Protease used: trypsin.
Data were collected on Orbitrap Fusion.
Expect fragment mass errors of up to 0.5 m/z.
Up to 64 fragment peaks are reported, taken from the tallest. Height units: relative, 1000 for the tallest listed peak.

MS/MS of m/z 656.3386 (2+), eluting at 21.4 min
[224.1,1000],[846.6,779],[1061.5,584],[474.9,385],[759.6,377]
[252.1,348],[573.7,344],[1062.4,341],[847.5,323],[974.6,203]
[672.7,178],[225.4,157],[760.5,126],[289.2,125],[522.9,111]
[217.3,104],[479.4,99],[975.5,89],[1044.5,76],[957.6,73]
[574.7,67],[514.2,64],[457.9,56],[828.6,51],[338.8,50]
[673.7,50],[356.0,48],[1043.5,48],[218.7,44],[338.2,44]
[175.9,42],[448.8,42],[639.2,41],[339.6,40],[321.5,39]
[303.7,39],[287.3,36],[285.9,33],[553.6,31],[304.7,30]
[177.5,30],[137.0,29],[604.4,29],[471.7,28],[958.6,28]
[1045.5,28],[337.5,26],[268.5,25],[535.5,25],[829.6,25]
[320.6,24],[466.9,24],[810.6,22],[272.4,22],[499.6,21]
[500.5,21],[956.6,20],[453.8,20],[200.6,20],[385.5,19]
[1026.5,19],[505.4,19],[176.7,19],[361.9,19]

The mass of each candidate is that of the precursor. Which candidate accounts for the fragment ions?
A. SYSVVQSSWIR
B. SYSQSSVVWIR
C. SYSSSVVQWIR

Final answer: B, SYSQSSVVWIR.

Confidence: very strong
Peaks accounted for:
  338.2 b(3)+
  573.7 y(4)+
  574.7 y(4)+ M+1
  672.7 y(5)+
  673.7 y(5)+ M+1
  759.6 y(6)+
  760.5 y(6)+ M+1
  828.6 y(7)-H2O+
  846.6 y(7)+
  847.5 y(7)+ M+1
  956.6 y(8)-H2O+
  957.6 y(8)-NH3+
  958.6 y(8)-NH3+ M+1
  974.6 y(8)+
  975.5 y(8)+ M+1
  1061.5 y(9)+
  1062.4 y(9)+ M+1